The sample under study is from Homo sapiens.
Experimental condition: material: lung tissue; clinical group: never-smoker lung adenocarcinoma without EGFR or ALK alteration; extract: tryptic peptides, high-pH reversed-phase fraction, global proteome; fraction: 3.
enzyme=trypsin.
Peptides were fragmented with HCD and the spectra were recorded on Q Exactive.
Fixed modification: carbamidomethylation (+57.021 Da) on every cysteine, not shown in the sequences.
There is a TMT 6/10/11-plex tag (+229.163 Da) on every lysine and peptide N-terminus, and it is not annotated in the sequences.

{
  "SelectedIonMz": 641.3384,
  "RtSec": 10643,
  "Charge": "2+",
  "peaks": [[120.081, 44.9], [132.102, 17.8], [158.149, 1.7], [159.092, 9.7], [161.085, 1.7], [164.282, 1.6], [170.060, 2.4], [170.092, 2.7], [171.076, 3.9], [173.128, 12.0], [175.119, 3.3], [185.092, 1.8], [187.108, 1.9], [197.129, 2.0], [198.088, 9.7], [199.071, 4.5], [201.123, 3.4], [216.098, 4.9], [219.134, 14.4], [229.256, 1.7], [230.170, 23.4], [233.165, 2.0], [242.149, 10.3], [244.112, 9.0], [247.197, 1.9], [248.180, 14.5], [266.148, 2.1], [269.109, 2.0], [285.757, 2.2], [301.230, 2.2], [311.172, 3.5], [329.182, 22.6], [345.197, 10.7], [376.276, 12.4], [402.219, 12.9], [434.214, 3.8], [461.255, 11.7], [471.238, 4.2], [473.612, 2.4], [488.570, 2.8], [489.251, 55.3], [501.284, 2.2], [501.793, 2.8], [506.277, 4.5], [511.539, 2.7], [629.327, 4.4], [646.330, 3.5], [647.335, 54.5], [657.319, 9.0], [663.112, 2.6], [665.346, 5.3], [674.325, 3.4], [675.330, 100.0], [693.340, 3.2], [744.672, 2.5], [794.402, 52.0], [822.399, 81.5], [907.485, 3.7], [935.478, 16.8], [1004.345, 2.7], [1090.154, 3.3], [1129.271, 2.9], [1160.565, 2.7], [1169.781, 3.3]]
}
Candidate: DGSWFIQSL
Est. probability: 0.99
Also possible: none found
Modified residues: only the fixed ones
Monoisotopic mass: 1280.6604 Da
Bonds covered: 8 of 8
Observed mass: 1280.662 Da
Order not shown by the fragments: none
Explained peaks:
120.081	immonium F
132.102	y1
159.092	immonium W
198.088	QS-H2O internal
201.123	y2-H2O
216.098	QS internal
219.134	y2
230.170	intact tag
242.149	IQ internal
329.182	y3-H2O
345.197	b1
402.219	b2
461.255	a3
471.238	b3-H2O
489.251	b3
647.335	a4
657.319	b4-H2O
675.330	b4
794.402	a5
822.399	b5
907.485	a6
935.478	b6